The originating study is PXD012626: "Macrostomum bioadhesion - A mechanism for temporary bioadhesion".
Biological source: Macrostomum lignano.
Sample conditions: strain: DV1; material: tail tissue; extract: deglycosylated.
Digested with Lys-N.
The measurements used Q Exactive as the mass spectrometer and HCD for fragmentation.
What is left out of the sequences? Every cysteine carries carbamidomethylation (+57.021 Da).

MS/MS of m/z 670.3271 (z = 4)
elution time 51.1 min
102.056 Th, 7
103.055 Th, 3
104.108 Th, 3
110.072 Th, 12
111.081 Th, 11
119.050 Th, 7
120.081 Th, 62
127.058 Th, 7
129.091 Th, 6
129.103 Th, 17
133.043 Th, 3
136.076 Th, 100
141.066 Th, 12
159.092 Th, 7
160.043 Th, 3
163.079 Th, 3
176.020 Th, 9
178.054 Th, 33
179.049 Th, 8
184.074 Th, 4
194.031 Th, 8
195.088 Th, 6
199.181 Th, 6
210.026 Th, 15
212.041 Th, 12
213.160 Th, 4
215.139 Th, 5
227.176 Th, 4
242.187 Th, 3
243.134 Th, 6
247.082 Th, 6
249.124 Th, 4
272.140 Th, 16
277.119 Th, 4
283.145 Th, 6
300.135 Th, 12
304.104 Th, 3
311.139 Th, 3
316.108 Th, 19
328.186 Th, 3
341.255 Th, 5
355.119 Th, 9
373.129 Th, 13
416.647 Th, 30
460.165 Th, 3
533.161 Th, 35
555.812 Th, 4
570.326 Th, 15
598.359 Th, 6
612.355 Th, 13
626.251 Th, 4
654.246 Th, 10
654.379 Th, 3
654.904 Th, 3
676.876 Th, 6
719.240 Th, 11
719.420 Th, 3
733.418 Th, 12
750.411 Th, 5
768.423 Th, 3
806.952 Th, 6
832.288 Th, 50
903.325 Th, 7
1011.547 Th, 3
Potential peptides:
1) KLVNDPTKDVLIEFYAP(+15.99)WCGHC 90%
Monoisotopic mass: 2677.2669 Da
Mass error: +4.6 ppm
Explained intensity: 74%
Bond coverage: 16 of 21
Peak identities: 102.056 -> imm(E), 110.072 -> imm(H), 120.081 -> imm(F), 133.043 -> imm(C(cam)), 136.076 -> imm(Y), 159.092 -> imm(W), 179.049 -> y1, 195.088 -> internal GH, 199.181 -> internal LI-CO, 213.160 -> internal LV, 215.139 -> internal IE-CO, 227.176 -> internal LI, 242.187 -> b2, 243.134 -> internal IE, 249.124 -> internal EF-CO, 272.140 -> internal P(+15.99)W-CO, 277.119 -> internal EF, 283.145 -> internal FY-CO, 300.135 -> internal P(+15.99)W, 311.139 -> internal FY, 316.108 -> y2, 328.186 -> internal DVL, 341.255 -> b3, 355.119 -> y3-H2O, 373.129 -> y3, 416.647 -> y6++, 460.165 -> internal P(+15.99)WC, 533.161 -> y4, 555.812 -> b10++, 570.326 -> b5, 612.355 -> b11++, 654.246 -> internal P(+15.99)WCGH, 654.379 -> internal PTKDVL, 719.240 -> y5, 733.418 -> b13++, 750.411 -> b7-H2O, 768.423 -> b7, 806.952 -> b14++, 832.288 -> y6, 903.325 -> y7, 1011.547 -> b9